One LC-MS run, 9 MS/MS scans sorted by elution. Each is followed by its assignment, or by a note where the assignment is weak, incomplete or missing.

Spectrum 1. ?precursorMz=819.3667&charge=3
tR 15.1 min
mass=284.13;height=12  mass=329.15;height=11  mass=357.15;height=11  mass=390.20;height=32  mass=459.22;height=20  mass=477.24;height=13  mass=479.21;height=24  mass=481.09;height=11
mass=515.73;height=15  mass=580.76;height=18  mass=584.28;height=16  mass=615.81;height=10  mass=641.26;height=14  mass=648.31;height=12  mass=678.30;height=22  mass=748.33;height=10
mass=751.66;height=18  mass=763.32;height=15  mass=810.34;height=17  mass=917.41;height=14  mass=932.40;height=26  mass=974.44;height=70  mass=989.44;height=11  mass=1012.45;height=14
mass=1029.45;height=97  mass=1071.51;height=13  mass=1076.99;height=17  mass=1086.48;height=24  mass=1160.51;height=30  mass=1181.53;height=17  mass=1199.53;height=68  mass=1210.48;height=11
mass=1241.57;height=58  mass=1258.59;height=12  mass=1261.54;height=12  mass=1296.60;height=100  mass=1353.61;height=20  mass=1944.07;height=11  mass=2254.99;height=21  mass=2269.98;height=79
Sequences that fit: unassigned

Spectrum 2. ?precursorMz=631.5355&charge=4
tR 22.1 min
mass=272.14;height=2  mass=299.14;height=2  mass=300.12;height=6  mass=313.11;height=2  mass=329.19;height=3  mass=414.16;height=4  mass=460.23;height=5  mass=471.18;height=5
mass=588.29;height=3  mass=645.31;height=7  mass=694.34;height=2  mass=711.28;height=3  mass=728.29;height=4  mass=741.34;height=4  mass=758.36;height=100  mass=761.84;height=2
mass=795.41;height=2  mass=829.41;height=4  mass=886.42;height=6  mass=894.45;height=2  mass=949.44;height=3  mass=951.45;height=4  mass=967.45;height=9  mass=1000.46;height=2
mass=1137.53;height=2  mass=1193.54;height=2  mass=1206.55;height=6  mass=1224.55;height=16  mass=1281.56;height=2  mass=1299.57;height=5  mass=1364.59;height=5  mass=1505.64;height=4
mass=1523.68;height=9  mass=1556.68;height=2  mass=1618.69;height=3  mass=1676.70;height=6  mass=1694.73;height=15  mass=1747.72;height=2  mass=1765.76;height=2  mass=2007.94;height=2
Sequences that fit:
1) GDTGPAGPKGEP[Oxidation]GSP[Oxidation]GENGAP[Oxidation]GQMGPR 0.40
Annotation:
mass=272.14;height=2 [?]  mass=299.14;height=2 [?]  mass=300.12;height=6 [int(GEP[Oxidation])]  mass=313.11;height=2 [b4-18]  mass=329.19;height=3 [y3]  mass=414.16;height=4 [int(P[Oxidation]GEN)]  mass=460.23;height=5 [y4]  mass=471.18;height=5 [int(P[Oxidation]GENG)]
mass=588.29;height=3 [y5]  mass=645.31;height=7 [y6]  mass=694.34;height=2 [?]  mass=711.28;height=3 [?]  mass=728.29;height=4 [?]  mass=741.34;height=4 [y7-17]  mass=758.36;height=100 [y7]  mass=761.84;height=2 [?]
mass=795.41;height=2 [?]  mass=829.41;height=4 [y8]  mass=886.42;height=6 [y9]  mass=894.45;height=2 [?]  mass=949.44;height=3 [b11-18]  mass=951.45;height=4 [?]  mass=967.45;height=9 [b11]  mass=1000.46;height=2 [y10]
mass=1137.53;height=2 [b13]  mass=1193.54;height=2 [?]  mass=1206.55;height=6 [b14-18]  mass=1224.55;height=16 [b14]  mass=1281.56;height=2 [y13-18]  mass=1299.57;height=5 [y13]  mass=1364.59;height=5 [?]  mass=1505.64;height=4 [b17-18]
mass=1523.68;height=9 [b17]  mass=1556.68;height=2 [y16]  mass=1618.69;height=3 [?]  mass=1676.70;height=6 [b19-18]  mass=1694.73;height=15 [b19]  mass=1747.72;height=2 [?]  mass=1765.76;height=2 [b20]  mass=2007.94;height=2 [?]

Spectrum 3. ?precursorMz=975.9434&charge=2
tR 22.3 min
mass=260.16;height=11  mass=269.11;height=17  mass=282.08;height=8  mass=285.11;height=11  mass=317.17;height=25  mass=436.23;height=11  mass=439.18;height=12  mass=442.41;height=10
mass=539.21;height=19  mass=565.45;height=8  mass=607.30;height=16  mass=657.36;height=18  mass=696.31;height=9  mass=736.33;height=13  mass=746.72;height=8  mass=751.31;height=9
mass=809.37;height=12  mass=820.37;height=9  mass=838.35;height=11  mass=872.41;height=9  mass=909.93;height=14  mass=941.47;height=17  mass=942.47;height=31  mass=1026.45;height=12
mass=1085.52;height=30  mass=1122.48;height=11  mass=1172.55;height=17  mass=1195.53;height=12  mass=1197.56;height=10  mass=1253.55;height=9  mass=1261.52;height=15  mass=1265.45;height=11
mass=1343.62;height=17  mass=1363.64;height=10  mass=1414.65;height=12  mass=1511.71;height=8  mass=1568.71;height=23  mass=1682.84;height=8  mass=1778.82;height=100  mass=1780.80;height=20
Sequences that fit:
1) DGPP[Oxidation]GPAGNSGSP[Oxidation]GNP[Oxidation]GVAGP[Oxidation]K 0.35
Annotation:
mass=260.16;height=11 [y2]  mass=269.11;height=17 [?]  mass=282.08;height=8 [?]  mass=285.11;height=11 [?]  mass=317.17;height=25 [?]  mass=436.23;height=11 [?]  mass=439.18;height=12 [?]  mass=442.41;height=10 [?]
mass=539.21;height=19 [?]  mass=565.45;height=8 [?]  mass=607.30;height=16 [?]  mass=657.36;height=18 [y7]  mass=696.31;height=9 [?]  mass=736.33;height=13 [?]  mass=746.72;height=8 [?]  mass=751.31;height=9 [?]
mass=809.37;height=12 [?]  mass=820.37;height=9 [?]  mass=838.35;height=11 [?]  mass=872.41;height=9 [?]  mass=909.93;height=14 [y21-17^2]  mass=941.47;height=17 [y10]  mass=942.47;height=31 [?]  mass=1026.45;height=12 [?]
mass=1085.52;height=30 [y12]  mass=1122.48;height=11 [?]  mass=1172.55;height=17 [y13]  mass=1195.53;height=12 [?]  mass=1197.56;height=10 [?]  mass=1253.55;height=9 [?]  mass=1261.52;height=15 [?]  mass=1265.45;height=11 [?]
mass=1343.62;height=17 [y15]  mass=1363.64;height=10 [?]  mass=1414.65;height=12 [y16]  mass=1511.71;height=8 [y17]  mass=1568.71;height=23 [y18]  mass=1682.84;height=8 [?]  mass=1778.82;height=100 [y20]  mass=1780.80;height=20 [?]

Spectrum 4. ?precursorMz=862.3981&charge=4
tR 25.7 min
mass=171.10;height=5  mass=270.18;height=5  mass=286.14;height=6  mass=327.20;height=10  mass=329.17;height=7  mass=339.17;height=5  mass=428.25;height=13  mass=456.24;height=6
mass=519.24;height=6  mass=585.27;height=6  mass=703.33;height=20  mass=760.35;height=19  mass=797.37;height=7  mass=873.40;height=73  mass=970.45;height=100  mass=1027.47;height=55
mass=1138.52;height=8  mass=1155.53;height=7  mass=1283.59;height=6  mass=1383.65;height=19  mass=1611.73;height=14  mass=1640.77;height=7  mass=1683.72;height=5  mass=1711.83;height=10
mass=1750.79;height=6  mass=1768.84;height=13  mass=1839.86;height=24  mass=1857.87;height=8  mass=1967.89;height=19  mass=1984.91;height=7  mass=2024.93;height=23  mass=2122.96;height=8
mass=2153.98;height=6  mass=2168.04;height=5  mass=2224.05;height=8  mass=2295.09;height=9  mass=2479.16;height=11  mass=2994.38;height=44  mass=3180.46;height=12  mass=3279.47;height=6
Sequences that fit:
1) GNSGEPGAP[Oxidation]GNKGDTGAKGEP[Oxidation]GPAGVQGPP[Oxidation]GP[Oxidation]AGEEGK 0.15
2) GNSGEP[Oxidation]GAPGNKGDTGAKGEP[Oxidation]GPAGVQGPP[Oxidation]GP[Oxidation]AGEEGK 0.15
3) GNSGEP[Oxidation]GAP[Oxidation]GNKGDTGAKGEPGPAGVQGPP[Oxidation]GP[Oxidation]AGEEGK 0.10
Annotation under the best match:
mass=171.10;height=5 [?]  mass=270.18;height=5 [?]  mass=286.14;height=6 [?]  mass=327.20;height=10 [?]  mass=329.17;height=7 [?]  mass=339.17;height=5 [int(PGAP[Oxidation])]  mass=428.25;height=13 [?]  mass=456.24;height=6 [?]
mass=519.24;height=6 [y5]  mass=585.27;height=6 [int(P[Oxidation]GNKGD)]  mass=703.33;height=20 [y7]  mass=760.35;height=19 [y8]  mass=797.37;height=7 [b18-18^2]  mass=873.40;height=73 [y9]  mass=970.45;height=100 [y10]  mass=1027.47;height=55 [y11]
mass=1138.52;height=8 [y12-17]  mass=1155.53;height=7 [y12]  mass=1283.59;height=6 [?]  mass=1383.65;height=19 [?]  mass=1611.73;height=14 [b18]  mass=1640.77;height=7 [?]  mass=1683.72;height=5 [?]  mass=1711.83;height=10 [?]
mass=1750.79;height=6 [?]  mass=1768.84;height=13 [?]  mass=1839.86;height=24 [?]  mass=1857.87;height=8 [?]  mass=1967.89;height=19 [b22]  mass=1984.91;height=7 [?]  mass=2024.93;height=23 [?]  mass=2122.96;height=8 [?]
mass=2153.98;height=6 [?]  mass=2168.04;height=5 [?]  mass=2224.05;height=8 [?]  mass=2295.09;height=9 [?]  mass=2479.16;height=11 [?]  mass=2994.38;height=44 [?]  mass=3180.46;height=12 [?]  mass=3279.47;height=6 [?]

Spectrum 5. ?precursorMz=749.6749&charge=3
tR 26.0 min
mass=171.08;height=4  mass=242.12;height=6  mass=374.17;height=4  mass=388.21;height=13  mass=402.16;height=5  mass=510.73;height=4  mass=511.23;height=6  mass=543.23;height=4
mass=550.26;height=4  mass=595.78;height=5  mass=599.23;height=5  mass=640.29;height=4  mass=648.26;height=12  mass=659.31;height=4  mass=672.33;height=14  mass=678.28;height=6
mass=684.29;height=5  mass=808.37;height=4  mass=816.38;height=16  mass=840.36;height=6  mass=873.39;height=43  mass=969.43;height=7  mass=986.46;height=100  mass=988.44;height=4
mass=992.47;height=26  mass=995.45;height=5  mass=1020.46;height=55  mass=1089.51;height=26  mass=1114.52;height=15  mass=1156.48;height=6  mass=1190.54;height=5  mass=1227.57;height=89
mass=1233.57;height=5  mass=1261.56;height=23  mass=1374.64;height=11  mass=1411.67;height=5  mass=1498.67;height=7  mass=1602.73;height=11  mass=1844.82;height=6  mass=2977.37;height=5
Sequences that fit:
1) GEHGPP[Oxidation]GPAGFP[Oxidation]GAP[Oxidation]GQNGEP[Oxidation]GAK 0.30
2) GEHGPPGP[Oxidation]AGFP[Oxidation]GAP[Oxidation]GQNGEP[Oxidation]GAK 0.10
Annotation under the best match:
mass=171.08;height=4 [int(P[Oxidation]G)]  mass=242.12;height=6 [int(P[Oxidation]GA)]  mass=374.17;height=4 [?]  mass=388.21;height=13 [y4]  mass=402.16;height=5 [?]  mass=510.73;height=4 [b11^2]  mass=511.23;height=6 [?]  mass=543.23;height=4 [?]
mass=550.26;height=4 [?]  mass=595.78;height=5 [b13^2]  mass=599.23;height=5 [?]  mass=640.29;height=4 [?]  mass=648.26;height=12 [?]  mass=659.31;height=4 [?]  mass=672.33;height=14 [?]  mass=678.28;height=6 [?]
mass=684.29;height=5 [?]  mass=808.37;height=4 [?]  mass=816.38;height=16 [b9]  mass=840.36;height=6 [?]  mass=873.39;height=43 [b10]  mass=969.43;height=7 [y10-17]  mass=986.46;height=100 [y10]  mass=988.44;height=4 [?]
mass=992.47;height=26 [a11]  mass=995.45;height=5 [?]  mass=1020.46;height=55 [b11]  mass=1089.51;height=26 [?]  mass=1114.52;height=15 [y12]  mass=1156.48;height=6 [?]  mass=1190.54;height=5 [b13]  mass=1227.57;height=89 [y13]
mass=1233.57;height=5 [a14]  mass=1261.56;height=23 [b14]  mass=1374.64;height=11 [y14]  mass=1411.67;height=5 [?]  mass=1498.67;height=7 [?]  mass=1602.73;height=11 [?]  mass=1844.82;height=6 [?]  mass=2977.37;height=5 [?]

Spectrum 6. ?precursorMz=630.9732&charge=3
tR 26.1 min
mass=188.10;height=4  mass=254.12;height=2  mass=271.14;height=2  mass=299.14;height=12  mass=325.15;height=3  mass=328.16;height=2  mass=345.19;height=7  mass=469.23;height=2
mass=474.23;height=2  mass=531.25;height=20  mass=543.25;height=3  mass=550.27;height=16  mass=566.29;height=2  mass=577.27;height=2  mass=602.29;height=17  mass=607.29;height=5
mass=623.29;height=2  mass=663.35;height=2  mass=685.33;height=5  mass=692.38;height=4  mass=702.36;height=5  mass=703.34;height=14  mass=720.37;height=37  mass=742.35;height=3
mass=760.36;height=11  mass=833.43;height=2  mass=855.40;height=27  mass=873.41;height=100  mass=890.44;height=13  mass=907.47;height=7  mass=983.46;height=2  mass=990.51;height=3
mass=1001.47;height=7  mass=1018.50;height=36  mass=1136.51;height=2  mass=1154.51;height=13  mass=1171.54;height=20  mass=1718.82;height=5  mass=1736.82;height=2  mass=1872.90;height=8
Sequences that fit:
1) GPP[Oxidation]GPQGLP[Oxidation]GQP[Oxidation]GTAGEP[Oxidation]GR 0.70
Annotation:
mass=188.10;height=4 [?]  mass=254.12;height=2 [?]  mass=271.14;height=2 [?]  mass=299.14;height=12 [int(P[Oxidation]GQ)]  mass=325.15;height=3 [b4]  mass=328.16;height=2 [y3-17]  mass=345.19;height=7 [y3]  mass=469.23;height=2 [?]
mass=474.23;height=2 [y4]  mass=531.25;height=20 [y5]  mass=543.25;height=3 [?]  mass=550.27;height=16 [b6]  mass=566.29;height=2 [?]  mass=577.27;height=2 [y12-18^2]  mass=602.29;height=17 [y6]  mass=607.29;height=5 [b7]
mass=623.29;height=2 [?]  mass=663.35;height=2 [?]  mass=685.33;height=5 [y7-18]  mass=692.38;height=4 [a8]  mass=702.36;height=5 [b8-18]  mass=703.34;height=14 [y7]  mass=720.37;height=37 [b8]  mass=742.35;height=3 [y8-18]
mass=760.36;height=11 [y8]  mass=833.43;height=2 [b9]  mass=855.40;height=27 [y9-18]  mass=873.41;height=100 [y9]  mass=890.44;height=13 [b10]  mass=907.47;height=7 [?]  mass=983.46;height=2 [y10-18]  mass=990.51;height=3 [a11]
mass=1001.47;height=7 [y10]  mass=1018.50;height=36 [b11]  mass=1136.51;height=2 [?]  mass=1154.51;height=13 [y12-17]  mass=1171.54;height=20 [y12]  mass=1718.82;height=5 [y18-18]  mass=1736.82;height=2 [y18]  mass=1872.90;height=8 [?]

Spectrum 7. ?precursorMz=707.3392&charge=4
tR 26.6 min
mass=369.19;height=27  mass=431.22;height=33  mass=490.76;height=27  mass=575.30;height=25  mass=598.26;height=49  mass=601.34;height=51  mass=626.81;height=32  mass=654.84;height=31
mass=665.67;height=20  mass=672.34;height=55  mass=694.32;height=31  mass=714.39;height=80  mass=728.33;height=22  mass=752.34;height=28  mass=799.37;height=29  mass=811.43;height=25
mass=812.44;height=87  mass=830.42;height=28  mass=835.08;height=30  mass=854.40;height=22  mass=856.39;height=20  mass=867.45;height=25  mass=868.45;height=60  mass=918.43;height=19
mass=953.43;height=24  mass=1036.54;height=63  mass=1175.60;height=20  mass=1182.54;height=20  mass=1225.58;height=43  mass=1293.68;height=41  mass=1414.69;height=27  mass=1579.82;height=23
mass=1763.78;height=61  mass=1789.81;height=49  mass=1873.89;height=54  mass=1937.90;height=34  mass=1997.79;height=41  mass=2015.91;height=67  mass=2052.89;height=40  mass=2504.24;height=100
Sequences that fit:
1) GAP[Oxidation]GEKGEGGPP[Oxidation]GAAGPP[Oxidation]GGSGPAGPP[Oxidation]GP[Oxidation]QGVK 0.30
Annotation:
mass=369.19;height=27 [?]  mass=431.22;height=33 [?]  mass=490.76;height=27 [?]  mass=575.30;height=25 [?]  mass=598.26;height=49 [?]  mass=601.34;height=51 [y6]  mass=626.81;height=32 [?]  mass=654.84;height=31 [?]
mass=665.67;height=20 [?]  mass=672.34;height=55 [?]  mass=694.32;height=31 [?]  mass=714.39;height=80 [y7]  mass=728.33;height=22 [?]  mass=752.34;height=28 [?]  mass=799.37;height=29 [b9]  mass=811.43;height=25 [y8]
mass=812.44;height=87 [?]  mass=830.42;height=28 [?]  mass=835.08;height=30 [?]  mass=854.40;height=22 [?]  mass=856.39;height=20 [b10]  mass=867.45;height=25 [?]  mass=868.45;height=60 [y9]  mass=918.43;height=19 [?]
mass=953.43;height=24 [b11]  mass=1036.54;height=63 [y11]  mass=1175.60;height=20 [?]  mass=1182.54;height=20 [?]  mass=1225.58;height=43 [?]  mass=1293.68;height=41 [?]  mass=1414.69;height=27 [?]  mass=1579.82;height=23 [?]
mass=1763.78;height=61 [?]  mass=1789.81;height=49 [?]  mass=1873.89;height=54 [y22]  mass=1937.90;height=34 [?]  mass=1997.79;height=41 [?]  mass=2015.91;height=67 [b25]  mass=2052.89;height=40 [?]  mass=2504.24;height=100 [?]

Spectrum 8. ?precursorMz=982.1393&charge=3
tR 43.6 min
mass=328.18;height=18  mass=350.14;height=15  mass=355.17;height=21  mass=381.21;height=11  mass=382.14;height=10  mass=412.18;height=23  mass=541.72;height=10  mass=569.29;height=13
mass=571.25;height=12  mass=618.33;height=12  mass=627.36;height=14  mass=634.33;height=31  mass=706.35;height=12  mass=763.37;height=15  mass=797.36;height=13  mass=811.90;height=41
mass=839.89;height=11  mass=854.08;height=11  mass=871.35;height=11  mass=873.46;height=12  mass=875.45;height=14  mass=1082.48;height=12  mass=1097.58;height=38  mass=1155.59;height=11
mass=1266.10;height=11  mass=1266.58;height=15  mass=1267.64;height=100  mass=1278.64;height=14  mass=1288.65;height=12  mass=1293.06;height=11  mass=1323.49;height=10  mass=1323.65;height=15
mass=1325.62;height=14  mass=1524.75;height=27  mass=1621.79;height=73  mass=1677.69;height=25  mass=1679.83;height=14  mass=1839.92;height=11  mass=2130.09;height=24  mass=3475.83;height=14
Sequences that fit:
1) GPTGSP[Oxidation]GTSGPP[Oxidation]GLAGPP[Oxidation]GSP[Oxidation]GPQGSTGPQGIR 0.30
Annotation:
mass=328.18;height=18 [?]  mass=350.14;height=15 [?]  mass=355.17;height=21 [int(SGPP[Oxidation])]  mass=381.21;height=11 [int(PP[Oxidation]GL)]  mass=382.14;height=10 [?]  mass=412.18;height=23 [?]  mass=541.72;height=10 [?]  mass=569.29;height=13 [y12-17^2]
mass=571.25;height=12 [?]  mass=618.33;height=12 [?]  mass=627.36;height=14 [y6]  mass=634.33;height=31 [y13^2]  mass=706.35;height=12 [y15^2]  mass=763.37;height=15 [?]  mass=797.36;height=13 [?]  mass=811.90;height=41 [?]
mass=839.89;height=11 [?]  mass=854.08;height=11 [?]  mass=871.35;height=11 [?]  mass=873.46;height=12 [?]  mass=875.45;height=14 [?]  mass=1082.48;height=12 [b13]  mass=1097.58;height=38 [y11]  mass=1155.59;height=11 [?]
mass=1266.10;height=11 [?]  mass=1266.58;height=15 [b15]  mass=1267.64;height=100 [y13]  mass=1278.64;height=14 [?]  mass=1288.65;height=12 [?]  mass=1293.06;height=11 [?]  mass=1323.49;height=10 [?]  mass=1323.65;height=15 [?]
mass=1325.62;height=14 [?]  mass=1524.75;height=27 [y16]  mass=1621.79;height=73 [y17]  mass=1677.69;height=25 [?]  mass=1679.83;height=14 [?]  mass=1839.92;height=11 [?]  mass=2130.09;height=24 [y23]  mass=3475.83;height=14 [?]

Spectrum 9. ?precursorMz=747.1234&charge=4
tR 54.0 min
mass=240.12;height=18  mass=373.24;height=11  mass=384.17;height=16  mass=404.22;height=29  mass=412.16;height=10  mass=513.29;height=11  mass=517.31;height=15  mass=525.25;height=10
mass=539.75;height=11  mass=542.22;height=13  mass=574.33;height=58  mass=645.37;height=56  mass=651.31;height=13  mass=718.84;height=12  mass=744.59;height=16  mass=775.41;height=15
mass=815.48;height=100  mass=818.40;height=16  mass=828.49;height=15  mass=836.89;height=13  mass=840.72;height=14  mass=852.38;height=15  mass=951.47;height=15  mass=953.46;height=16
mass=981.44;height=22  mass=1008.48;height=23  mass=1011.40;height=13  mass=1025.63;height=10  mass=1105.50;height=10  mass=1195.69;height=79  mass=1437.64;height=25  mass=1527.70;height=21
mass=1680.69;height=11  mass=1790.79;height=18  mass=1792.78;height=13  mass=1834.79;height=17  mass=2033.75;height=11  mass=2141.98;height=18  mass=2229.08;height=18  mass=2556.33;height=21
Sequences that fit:
1) GDAGQP[Oxidation]GEKGPP[Oxidation]GAQGPP[Oxidation]GSP[Oxidation]GPLGIAGLTGAR 0.30
Annotation:
mass=240.12;height=18 [?]  mass=373.24;height=11 [?]  mass=384.17;height=16 [?]  mass=404.22;height=29 [?]  mass=412.16;height=10 [?]  mass=513.29;height=11 [?]  mass=517.31;height=15 [y5]  mass=525.25;height=10 [?]
mass=539.75;height=11 [?]  mass=542.22;height=13 [b6]  mass=574.33;height=58 [y6]  mass=645.37;height=56 [y7]  mass=651.31;height=13 [?]  mass=718.84;height=12 [?]  mass=744.59;height=16 [?]  mass=775.41;height=15 [y17^2]
mass=815.48;height=100 [y9]  mass=818.40;height=16 [?]  mass=828.49;height=15 [?]  mass=836.89;height=13 [?]  mass=840.72;height=14 [?]  mass=852.38;height=15 [b19^2]  mass=951.47;height=15 [?]  mass=953.46;height=16 [?]
mass=981.44;height=22 [?]  mass=1008.48;height=23 [?]  mass=1011.40;height=13 [?]  mass=1025.63;height=10 [?]  mass=1105.50;height=10 [b12-18]  mass=1195.69;height=79 [y13]  mass=1437.64;height=25 [?]  mass=1527.70;height=21 [?]
mass=1680.69;height=11 [?]  mass=1790.79;height=18 [b20]  mass=1792.78;height=13 [?]  mass=1834.79;height=17 [?]  mass=2033.75;height=11 [?]  mass=2141.98;height=18 [?]  mass=2229.08;height=18 [?]  mass=2556.33;height=21 [?]

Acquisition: The sample comes from Rattus norvegicus. Digest: trypsin. Spectra were acquired on impact II.